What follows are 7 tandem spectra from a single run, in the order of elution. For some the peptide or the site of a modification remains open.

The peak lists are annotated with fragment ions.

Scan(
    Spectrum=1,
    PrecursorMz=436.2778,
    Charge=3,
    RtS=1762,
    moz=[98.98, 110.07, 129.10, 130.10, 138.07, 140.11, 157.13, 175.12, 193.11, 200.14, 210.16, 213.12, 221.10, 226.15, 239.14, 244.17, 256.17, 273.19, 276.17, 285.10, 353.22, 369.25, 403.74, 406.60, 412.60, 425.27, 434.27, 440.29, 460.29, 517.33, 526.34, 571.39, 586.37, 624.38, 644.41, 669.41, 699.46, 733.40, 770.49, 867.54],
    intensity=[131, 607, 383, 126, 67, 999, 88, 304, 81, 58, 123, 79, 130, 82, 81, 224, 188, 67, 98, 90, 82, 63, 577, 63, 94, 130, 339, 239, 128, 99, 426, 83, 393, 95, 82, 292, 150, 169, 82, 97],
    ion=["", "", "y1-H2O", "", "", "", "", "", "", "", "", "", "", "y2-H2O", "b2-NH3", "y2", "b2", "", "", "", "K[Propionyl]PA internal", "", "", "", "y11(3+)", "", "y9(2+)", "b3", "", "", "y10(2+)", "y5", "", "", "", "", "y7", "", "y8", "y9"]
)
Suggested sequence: AK[Propionyl]K[Propionyl]PAGAAKKPK
How sure: 0.85
Competing matches: anything else (prob. 0.15)

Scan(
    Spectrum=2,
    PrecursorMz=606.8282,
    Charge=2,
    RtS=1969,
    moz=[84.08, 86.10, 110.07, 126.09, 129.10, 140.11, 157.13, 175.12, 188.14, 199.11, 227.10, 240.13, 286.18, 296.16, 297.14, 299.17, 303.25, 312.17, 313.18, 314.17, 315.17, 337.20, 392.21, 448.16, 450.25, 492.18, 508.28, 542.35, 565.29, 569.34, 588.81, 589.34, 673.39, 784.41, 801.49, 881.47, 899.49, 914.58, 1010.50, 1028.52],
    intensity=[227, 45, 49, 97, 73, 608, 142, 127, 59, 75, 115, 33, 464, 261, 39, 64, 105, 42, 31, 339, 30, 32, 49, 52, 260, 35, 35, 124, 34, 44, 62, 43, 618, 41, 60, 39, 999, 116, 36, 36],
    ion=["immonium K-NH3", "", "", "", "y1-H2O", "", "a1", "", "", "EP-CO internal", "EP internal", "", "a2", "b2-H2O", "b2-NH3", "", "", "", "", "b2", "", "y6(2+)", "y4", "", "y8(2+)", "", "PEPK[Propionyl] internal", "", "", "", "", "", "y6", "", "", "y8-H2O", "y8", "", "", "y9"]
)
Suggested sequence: K[Propionyl]EPEPK[Propionyl]GSTK
How sure: 0.40
Competing matches: anything else (prob. 0.60)

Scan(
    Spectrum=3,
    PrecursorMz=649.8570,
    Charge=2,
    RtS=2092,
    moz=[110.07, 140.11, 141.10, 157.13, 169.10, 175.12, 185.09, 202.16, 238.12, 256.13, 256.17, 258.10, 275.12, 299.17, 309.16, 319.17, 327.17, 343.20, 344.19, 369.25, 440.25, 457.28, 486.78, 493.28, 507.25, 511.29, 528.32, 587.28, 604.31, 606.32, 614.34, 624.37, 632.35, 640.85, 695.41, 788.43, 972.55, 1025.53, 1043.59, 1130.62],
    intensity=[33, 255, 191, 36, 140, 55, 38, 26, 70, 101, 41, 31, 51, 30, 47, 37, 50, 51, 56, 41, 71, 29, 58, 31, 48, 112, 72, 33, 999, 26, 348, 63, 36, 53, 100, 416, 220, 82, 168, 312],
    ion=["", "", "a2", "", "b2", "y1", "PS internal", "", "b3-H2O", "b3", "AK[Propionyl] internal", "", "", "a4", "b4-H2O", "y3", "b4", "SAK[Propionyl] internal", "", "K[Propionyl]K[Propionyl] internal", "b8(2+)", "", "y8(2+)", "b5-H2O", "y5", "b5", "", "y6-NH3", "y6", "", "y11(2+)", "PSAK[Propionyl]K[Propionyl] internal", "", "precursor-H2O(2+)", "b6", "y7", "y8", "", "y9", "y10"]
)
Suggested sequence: APSAK[Propionyl]K[Propionyl]PSTGSR
How sure: 0.90

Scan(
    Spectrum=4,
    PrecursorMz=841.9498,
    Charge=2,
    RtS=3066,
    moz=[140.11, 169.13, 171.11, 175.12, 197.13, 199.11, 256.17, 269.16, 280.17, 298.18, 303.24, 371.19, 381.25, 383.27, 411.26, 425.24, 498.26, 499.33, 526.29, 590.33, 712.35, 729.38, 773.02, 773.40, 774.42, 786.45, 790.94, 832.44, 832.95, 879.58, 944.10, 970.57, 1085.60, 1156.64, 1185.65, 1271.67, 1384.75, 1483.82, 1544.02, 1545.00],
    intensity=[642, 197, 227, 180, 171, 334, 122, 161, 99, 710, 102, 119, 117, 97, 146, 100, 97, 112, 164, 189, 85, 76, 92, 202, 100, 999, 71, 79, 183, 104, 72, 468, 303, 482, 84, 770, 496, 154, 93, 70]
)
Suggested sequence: no reliable match

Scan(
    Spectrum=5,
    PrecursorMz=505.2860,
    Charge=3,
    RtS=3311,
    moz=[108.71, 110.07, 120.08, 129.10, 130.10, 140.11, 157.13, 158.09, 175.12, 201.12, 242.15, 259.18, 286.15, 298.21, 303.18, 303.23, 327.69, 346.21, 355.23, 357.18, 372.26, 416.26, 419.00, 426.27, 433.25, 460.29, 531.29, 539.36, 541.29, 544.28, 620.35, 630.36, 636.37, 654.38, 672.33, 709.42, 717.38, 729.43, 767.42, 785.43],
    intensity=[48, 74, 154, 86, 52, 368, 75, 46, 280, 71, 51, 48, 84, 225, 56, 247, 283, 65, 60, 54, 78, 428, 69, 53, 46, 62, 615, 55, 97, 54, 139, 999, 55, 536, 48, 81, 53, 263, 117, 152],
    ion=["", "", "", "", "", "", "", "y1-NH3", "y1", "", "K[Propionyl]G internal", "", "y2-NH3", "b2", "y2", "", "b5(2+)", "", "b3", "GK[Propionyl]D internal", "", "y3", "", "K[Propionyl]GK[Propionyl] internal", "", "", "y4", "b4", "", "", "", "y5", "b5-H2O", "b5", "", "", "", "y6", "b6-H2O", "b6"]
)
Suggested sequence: LK[Propionyl]GK[Propionyl]DMVVDIQR
How sure: 0.60
Competing matches: anything else (prob. 0.40)

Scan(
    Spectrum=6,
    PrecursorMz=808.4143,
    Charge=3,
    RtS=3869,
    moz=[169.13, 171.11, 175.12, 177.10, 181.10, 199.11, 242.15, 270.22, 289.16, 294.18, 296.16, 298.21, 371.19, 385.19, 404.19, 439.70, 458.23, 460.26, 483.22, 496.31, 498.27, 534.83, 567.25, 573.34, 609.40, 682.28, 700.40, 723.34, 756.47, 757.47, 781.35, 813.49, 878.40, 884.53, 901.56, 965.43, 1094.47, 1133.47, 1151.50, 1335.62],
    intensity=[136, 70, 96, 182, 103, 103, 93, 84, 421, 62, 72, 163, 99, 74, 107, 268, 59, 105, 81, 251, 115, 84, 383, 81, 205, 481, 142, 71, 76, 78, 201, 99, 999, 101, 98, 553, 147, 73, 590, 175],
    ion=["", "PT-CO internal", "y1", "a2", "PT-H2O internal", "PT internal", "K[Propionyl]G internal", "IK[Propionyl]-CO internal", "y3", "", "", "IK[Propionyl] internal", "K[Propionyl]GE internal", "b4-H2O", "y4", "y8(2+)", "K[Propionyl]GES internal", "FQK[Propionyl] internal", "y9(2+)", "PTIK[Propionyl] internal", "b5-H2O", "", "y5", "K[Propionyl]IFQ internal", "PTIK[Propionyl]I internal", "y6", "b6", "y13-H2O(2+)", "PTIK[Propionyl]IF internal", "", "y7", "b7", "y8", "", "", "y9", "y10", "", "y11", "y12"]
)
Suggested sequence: GFPTIK[Propionyl]IFQK[Propionyl]GESPVDYDGGR
How sure: 0.90

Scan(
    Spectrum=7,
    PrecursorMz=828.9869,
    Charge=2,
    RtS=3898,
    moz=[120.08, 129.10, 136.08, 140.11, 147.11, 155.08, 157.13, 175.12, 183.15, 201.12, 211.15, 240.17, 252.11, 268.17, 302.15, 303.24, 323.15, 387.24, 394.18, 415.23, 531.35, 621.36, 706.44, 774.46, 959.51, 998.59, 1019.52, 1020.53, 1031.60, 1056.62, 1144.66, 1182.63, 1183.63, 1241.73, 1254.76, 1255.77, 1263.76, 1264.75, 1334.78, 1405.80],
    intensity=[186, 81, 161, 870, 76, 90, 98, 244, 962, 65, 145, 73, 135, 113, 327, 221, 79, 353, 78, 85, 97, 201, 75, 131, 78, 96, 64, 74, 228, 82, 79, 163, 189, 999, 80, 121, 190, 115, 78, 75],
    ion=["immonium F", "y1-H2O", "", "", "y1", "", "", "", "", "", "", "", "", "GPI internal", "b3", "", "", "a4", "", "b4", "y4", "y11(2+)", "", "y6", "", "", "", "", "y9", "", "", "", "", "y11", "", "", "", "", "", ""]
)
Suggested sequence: FGPIPLGSLGWK[Propionyl]TVK isolated at M+1
How sure: 0.90

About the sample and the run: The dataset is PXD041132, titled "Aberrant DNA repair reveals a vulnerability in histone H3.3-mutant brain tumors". The sample comes from Homo sapiens. The sample: strain: U2OS; material: cells (histone gel bands from total extract). The proteins underwent trypsin digestion. For these measurements the instrument was Q Exactive HF and fragmentation was done by HCD.